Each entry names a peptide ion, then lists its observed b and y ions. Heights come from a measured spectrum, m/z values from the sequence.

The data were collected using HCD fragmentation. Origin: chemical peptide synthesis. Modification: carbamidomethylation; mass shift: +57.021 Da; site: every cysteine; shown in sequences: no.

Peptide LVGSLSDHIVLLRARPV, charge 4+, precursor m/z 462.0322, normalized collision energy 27
118.086 / 2 "y1"
213.160 / 9 "b2"
215.139 / 4 "y2"
391.924 / 3 "y10³⁺"
459.277 / 9 "y12³⁺"
461.753 / 2 "b9²⁺"
462.311 / 7 "y8²⁺"
496.972 / 12 "y13³⁺"
518.853 / 5 "y9²⁺"
525.982 / 12 "y14³⁺"
544.990 / 100 "y15³⁺"
578.012 / 19 "y16³⁺"
587.383 / 10 "y10²⁺"
644.896 / 9 "y11²⁺"
688.412 / 40 "y12²⁺"
744.954 / 7 "y13²⁺"
788.470 / 3 "y14²⁺"
816.981 / 5 "y15²⁺"

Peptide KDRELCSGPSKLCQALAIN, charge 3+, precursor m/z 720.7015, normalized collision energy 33
133.061 / 100 "y1"
244.129 / 4 "b2"
246.145 / 37 "y2"
317.182 / 4 "y3"
400.230 / 2 "b3"
401.697 / 5 "b6²⁺"
445.213 / 6 "b7²⁺"
473.724 / 10 "b8²⁺"
522.251 / 5 "b9²⁺"
529.273 / 5 "b4"
565.767 / 6 "b10²⁺"
629.814 / 12 "b11²⁺"
642.357 / 9 "b5"
686.356 / 16 "b12²⁺"
766.371 / 8 "b13²⁺"
802.388 / 7 "b6"
830.401 / 17 "b14²⁺"
865.919 / 54 "b15²⁺"
889.420 / 7 "b7"
922.461 / 29 "b16²⁺"
946.441 / 14 "b8"
957.980 / 53 "b17²⁺"
958.988 / 16 "y17²⁺"
1014.522 / 7 "b18²⁺"
1130.526 / 5 "b10"
1258.621 / 3 "b11"

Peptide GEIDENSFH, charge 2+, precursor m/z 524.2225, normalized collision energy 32
156.077 / 71 "y1"
187.071 / 58 "b2"
300.155 / 4 "b3"
303.145 / 28 "y2"
390.177 / 19 "y3"
415.182 / 2 "b4"
431.190 / 5 "y7²⁺"
504.220 / 23 "y4"
633.263 / 34 "y5"
748.290 / 100 "y6"
861.374 / 36 "y7"

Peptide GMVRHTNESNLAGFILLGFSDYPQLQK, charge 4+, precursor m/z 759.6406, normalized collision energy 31
147.113 / 8 "y1"
275.171 / 6 "y2"
307.187 / 4 "y5²⁺"
388.255 / 8 "y3"
456.554 / 2 "b13³⁺"
505.577 / 2 "b14³⁺"
516.314 / 2 "y4"
543.272 / 3 "b15³⁺"
563.282 / 2 "y9²⁺"
563.757 / 15 "b10²⁺"
580.966 / 2 "b16³⁺"
581.298 / 3 "b5"
613.367 / 47 "y5"
620.299 / 19 "b11²⁺"
655.817 / 24 "b12²⁺"
684.328 / 85 "b13²⁺"
757.862 / 100 "b14²⁺"
776.430 / 20 "y6"
814.404 / 71 "b15²⁺"
870.946 / 35 "b16²⁺"
891.457 / 16 "y7"
925.431 / 2 "b8"
927.488 / 6 "b17²⁺"
955.999 / 12 "b18²⁺"
978.489 / 25 "y8"
1125.557 / 12 "y9"
1130.563 / 4 "b21²⁺"
1182.579 / 34 "y10"
1239.590 / 1 "b11"
1295.663 / 6 "y11"
1296.658 / 4 "y23²⁺"
1310.627 / 1 "b12"
1367.648 / 2 "b13"

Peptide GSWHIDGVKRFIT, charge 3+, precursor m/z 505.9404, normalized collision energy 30
120.066 / 36 "y1"
145.061 / 8 "b2"
332.711 / 7 "y5²⁺"
410.756 / 46 "y7²⁺"
468.199 / 8 "b4"
468.269 / 7 "y8²⁺"
524.811 / 25 "y9²⁺"
536.319 / 8 "y4"
568.802 / 3 "b10²⁺"
593.341 / 100 "y10²⁺"
664.414 / 18 "y5"
686.380 / 31 "y11²⁺"
696.310 / 14 "b6"
698.878 / 11 "b12²⁺"
753.331 / 5 "b7"
820.504 / 7 "y7"
852.400 / 3 "b8"
935.531 / 12 "y8"
1048.615 / 4 "y9"

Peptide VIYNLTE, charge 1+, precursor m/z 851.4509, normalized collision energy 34
148.060 / 5 "y1"
213.160 / 100 "b2"
249.108 / 44 "y2"
362.192 / 10 "y3"
376.223 / 38 "b3"
490.266 / 54 "b4"
603.350 / 31 "b5"
639.298 / 2 "y5"
704.398 / 4 "b6"

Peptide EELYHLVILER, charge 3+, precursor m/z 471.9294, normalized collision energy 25
175.119 / 8 "y1"
209.126 / 8 "y3²⁺"
259.092 / 6 "b2"
265.668 / 17 "y4²⁺"
304.162 / 21 "y2"
315.203 / 1 "y5²⁺"
393.195 / 1 "b6²⁺"
417.246 / 83 "y3"
440.274 / 49 "y7²⁺"
521.806 / 95 "y8²⁺"
530.330 / 100 "y4"
578.348 / 80 "y9²⁺"
629.398 / 19 "y5"
642.869 / 8 "y10²⁺"
672.299 / 2 "b5"
742.482 / 17 "y6"
785.383 / 1 "b6"
879.541 / 2 "y7"

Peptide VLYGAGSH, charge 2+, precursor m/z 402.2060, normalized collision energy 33
156.077 / 100 "y1"
186.087 / 4 "y4²⁺"
213.160 / 26 "b2"
243.109 / 31 "y2"
300.130 / 26 "y3"
371.167 / 18 "y4"
428.189 / 58 "y5"
591.252 / 52 "y6"
704.336 / 8 "y7"

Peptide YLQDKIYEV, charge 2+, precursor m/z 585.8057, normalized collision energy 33
118.086 / 91 "y1"
247.129 / 24 "y2"
277.155 / 100 "b2"
405.213 / 29 "b3"
410.192 / 12 "y3"
520.240 / 28 "b4"
648.335 / 76 "b5"
651.371 / 25 "y5"
761.419 / 90 "b6"
766.398 / 47 "y6"
894.457 / 65 "y7"
924.483 / 34 "b7"
1007.541 / 22 "y8"
1053.525 / 22 "b8"

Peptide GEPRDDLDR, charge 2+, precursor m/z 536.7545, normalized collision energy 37
175.119 / 43 "y1"
187.071 / 5 "b2"
290.146 / 2 "y2"
395.196 / 3 "y6²⁺"
403.230 / 17 "y3"
443.723 / 100 "y7²⁺"
518.257 / 8 "y4"
555.252 / 3 "b5"
633.284 / 6 "y5"
670.279 / 13 "b6"
783.363 / 3 "b7"
898.390 / 13 "b8"

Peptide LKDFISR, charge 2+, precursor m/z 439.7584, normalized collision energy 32
175.119 / 4 "y1"
242.186 / 6 "b2"
262.151 / 5 "y2"
357.213 / 2 "b3"
375.235 / 6 "y3"
383.216 / 21 "y6²⁺"
522.303 / 30 "y4"
637.330 / 100 "y5"
765.425 / 16 "y6"